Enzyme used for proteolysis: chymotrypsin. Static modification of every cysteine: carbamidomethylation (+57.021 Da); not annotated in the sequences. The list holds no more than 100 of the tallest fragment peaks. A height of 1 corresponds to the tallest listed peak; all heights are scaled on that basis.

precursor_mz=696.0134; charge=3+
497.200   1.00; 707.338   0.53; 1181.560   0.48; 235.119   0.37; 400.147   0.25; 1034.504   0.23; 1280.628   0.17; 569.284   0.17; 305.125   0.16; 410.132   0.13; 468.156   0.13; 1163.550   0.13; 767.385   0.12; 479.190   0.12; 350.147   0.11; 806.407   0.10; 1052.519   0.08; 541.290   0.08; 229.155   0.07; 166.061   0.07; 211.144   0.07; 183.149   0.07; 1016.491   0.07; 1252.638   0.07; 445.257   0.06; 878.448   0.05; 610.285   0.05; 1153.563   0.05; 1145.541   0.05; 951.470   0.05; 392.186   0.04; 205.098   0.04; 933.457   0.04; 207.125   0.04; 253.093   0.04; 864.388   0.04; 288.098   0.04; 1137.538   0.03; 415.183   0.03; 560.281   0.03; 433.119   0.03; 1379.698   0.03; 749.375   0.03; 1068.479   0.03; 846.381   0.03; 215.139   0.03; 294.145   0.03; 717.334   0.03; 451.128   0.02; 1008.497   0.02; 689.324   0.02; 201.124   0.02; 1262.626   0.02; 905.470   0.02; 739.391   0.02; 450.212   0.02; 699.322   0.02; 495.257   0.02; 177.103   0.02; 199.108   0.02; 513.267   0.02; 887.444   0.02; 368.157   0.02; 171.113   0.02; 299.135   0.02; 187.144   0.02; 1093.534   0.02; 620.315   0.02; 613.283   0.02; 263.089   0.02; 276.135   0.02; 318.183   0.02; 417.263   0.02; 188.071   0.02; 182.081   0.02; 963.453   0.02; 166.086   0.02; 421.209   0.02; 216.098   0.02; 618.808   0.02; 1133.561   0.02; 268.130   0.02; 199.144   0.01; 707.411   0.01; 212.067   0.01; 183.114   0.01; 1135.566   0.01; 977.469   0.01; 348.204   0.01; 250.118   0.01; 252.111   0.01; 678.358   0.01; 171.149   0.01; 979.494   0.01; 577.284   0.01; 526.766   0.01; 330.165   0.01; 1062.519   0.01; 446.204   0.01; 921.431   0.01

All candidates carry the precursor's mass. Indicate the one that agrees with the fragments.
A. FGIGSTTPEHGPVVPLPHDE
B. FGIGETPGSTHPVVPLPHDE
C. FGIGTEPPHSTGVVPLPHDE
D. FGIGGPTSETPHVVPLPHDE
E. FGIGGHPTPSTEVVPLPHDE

Answer: E
Count of matched b and y ions: 12 for A, 12 for B, 12 for C, 12 for D and 18 for E.

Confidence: secure
Peak identities:
- internal-GI, 171.113
- internal-VV-CO, 171.149
- a2, 177.103
- internal-PL-CO, 183.149
- internal-PT, 199.108
- internal-VV, 199.144
- b2, 205.098
- internal-HP-CO, 207.125
- internal-PL, 211.144
- internal-HP, 235.119
- internal-GGH, 252.111
- internal-HD, 253.093
- y2, 263.089
- b3, 318.183
- internal-TEV, 330.165
- internal-LPH, 348.204
- internal-PHD, 350.147
- y3, 400.147
- internal-PSTE, 415.183
- internal-PLPH, 445.257
- y4-H2O, 479.190
- y4, 497.200
- b11^2, 526.766
- a6, 541.290
- internal-PLPHD, 560.281
- b6, 569.284
- y5, 610.285
- internal-PTPSTE, 613.283
- y6-H2O, 689.324
- y6, 707.338
- a8, 739.391
- b8-H2O, 749.375
- b8, 767.385
- y7, 806.407
- y8, 905.470
- b10-H2O, 933.457
- b10, 951.470
- b11, 1052.519
- y10, 1135.566
- a12, 1153.563
- b12-H2O, 1163.550
- b12, 1181.560
- a13, 1252.638
- b13-H2O, 1262.626
- b13, 1280.628
- b14, 1379.698